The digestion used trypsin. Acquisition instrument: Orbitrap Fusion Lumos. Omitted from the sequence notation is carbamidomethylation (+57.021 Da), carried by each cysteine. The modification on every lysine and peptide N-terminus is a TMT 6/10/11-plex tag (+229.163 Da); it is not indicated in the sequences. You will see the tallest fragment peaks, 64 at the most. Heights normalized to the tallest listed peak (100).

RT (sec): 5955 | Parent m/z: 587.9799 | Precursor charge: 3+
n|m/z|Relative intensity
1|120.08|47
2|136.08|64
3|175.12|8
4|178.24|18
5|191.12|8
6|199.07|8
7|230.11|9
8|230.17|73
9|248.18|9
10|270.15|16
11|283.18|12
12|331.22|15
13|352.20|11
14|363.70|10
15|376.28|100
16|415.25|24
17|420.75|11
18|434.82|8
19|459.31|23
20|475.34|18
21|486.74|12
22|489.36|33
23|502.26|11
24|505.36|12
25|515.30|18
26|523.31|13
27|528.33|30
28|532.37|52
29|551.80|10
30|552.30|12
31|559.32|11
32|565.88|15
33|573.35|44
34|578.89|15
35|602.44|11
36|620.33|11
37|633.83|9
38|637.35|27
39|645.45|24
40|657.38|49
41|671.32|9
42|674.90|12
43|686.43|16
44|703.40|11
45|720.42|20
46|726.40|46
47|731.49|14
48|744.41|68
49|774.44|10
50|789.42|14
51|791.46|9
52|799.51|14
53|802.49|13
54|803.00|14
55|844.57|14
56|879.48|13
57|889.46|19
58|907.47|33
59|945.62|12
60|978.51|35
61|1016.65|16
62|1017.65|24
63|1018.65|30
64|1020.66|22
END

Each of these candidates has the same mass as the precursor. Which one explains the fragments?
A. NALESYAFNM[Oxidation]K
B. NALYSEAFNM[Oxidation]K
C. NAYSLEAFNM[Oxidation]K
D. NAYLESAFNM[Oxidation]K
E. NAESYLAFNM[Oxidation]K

Select A (NALESYAFNM[Oxidation]K). For the b and y ions, the match counts are 9 for A, 7 for B, 6 for C, 6 for D and 6 for E.

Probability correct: 99%
Fragment ions: {"120.08": "immonium F", "136.08": "immonium Y", "230.17": "intact tag", "376.28": "y1", "415.25": "b2", "459.31": "y2-CH4SO", "523.31": "y2", "528.33": "b3", "620.33": "y3-NH3", "637.35": "y3", "657.38": "b4", "720.42": "y4-CH4SO", "726.40": "b5-H2O", "744.41": "b5", "791.46": "y5-CH4SO", "879.48": "a6", "889.46": "b6-H2O", "907.47": "b6", "978.51": "b7"}